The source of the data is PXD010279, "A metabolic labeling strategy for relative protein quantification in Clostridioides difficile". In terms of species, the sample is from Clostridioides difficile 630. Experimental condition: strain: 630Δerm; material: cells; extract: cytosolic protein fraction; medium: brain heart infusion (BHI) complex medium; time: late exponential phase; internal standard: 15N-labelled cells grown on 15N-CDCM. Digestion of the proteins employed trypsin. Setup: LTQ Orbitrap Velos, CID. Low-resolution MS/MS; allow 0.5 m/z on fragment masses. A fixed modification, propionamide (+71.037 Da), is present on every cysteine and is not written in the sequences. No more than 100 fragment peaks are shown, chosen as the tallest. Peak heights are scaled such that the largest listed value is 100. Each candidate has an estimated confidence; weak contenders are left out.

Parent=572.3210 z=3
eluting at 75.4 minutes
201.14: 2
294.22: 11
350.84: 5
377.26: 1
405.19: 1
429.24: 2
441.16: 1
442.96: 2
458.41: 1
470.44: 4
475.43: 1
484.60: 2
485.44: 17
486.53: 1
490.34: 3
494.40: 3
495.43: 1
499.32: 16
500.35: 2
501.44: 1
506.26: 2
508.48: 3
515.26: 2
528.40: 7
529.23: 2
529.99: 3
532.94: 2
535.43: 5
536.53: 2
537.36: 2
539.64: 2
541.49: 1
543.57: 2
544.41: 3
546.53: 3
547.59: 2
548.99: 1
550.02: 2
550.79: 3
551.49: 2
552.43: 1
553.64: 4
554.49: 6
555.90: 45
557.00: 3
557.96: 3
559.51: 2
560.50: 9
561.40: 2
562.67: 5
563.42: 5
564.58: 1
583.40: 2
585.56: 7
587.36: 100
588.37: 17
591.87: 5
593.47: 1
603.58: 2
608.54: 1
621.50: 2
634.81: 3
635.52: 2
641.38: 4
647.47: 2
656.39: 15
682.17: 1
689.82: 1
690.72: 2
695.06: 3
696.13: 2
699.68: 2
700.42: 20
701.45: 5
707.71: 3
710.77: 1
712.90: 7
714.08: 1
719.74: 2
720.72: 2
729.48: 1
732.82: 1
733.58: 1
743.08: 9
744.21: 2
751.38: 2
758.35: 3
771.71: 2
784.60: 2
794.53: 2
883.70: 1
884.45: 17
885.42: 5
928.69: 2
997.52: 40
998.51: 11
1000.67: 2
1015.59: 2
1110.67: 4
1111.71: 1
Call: ETSEVLKDILPETIK
Certainty: 0.99
PTMs: none
Elemental formula: C76H131N17O27
Theoretical neutral mass: 1713.9400 Da
Intensity explained: 59%
Cleavages seen: 6 of 14
From protein: Glycine--tRNA ligase beta subunit (glyS, Q182B8)
Protein positions: 125-139
Order not shown by the fragments: E1-T2, S3-E4, L6-I9, E12-K15
Fragment matches: 294.22: y5^2, 429.24: b4-H2O, 490.34: y4, 499.32: b9-H2O^2, 508.48: b9^2, 555.90: b10-H2O^2, 585.56: y10^2, 587.36: y5, 588.37: y5 iso1, 634.81: y11^2, 641.38: b6-H2O, 700.42: y6, 701.45: y6 iso1, 743.08: y13^2, 884.45: b8-H2O, 885.42: b8-H2O iso1, 997.52: b9-H2O, 998.51: b9-H2O iso1